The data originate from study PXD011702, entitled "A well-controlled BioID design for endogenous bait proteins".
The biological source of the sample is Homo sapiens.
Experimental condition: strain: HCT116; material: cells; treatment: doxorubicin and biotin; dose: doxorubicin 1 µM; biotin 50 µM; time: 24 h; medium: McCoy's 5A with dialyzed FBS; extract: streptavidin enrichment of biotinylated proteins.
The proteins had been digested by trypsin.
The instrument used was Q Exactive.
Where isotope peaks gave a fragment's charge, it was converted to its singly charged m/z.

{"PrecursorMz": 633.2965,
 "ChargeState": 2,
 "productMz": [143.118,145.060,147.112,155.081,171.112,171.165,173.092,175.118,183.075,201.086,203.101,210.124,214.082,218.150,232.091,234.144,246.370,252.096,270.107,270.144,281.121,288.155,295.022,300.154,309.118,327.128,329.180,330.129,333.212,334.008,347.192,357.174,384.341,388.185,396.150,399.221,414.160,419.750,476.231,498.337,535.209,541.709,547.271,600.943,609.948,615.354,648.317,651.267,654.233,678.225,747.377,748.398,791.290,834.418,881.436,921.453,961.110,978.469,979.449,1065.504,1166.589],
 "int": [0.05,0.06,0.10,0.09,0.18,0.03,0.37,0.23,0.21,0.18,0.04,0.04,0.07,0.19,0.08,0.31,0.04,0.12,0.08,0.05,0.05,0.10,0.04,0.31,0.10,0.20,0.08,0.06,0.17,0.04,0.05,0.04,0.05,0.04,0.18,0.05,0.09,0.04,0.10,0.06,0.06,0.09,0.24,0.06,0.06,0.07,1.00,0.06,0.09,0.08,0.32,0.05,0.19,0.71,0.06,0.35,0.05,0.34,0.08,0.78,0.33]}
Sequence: EASGSSVTAEEAK, confident
PTMs: none; Chemical formula: C50H84N14O24; Matched intensity: 61%; Backbone bonds with an ion: 11 of 12; From protein: X-ray repair cross-complementing protein 5 (XRCC5, P13010); Precursor neutral mass: 1264.578 Da; Peptide ends: one end was not made by the enzyme
Assigned peaks: int. SG = 145.060, y1 = 147.112, a2 = 173.092, b2-H2O = 183.075, b2 = 201.086, int. SGS-H2O = 214.082, y2 = 218.150, int. SGS = 232.091, b3-H2O = 270.107, int. SVT-H2O = 270.144, int. SVT = 288.155, b4-H2O = 327.128, y3-H2O = 329.180, int. AEE = 330.129, y3 = 347.192, b5-H2O = 414.160, y4 = 476.231, y5 = 547.271, y6 = 648.317, y7 = 747.377, y8 = 834.418, y9 = 921.453, y10 = 978.469, y11 = 1065.504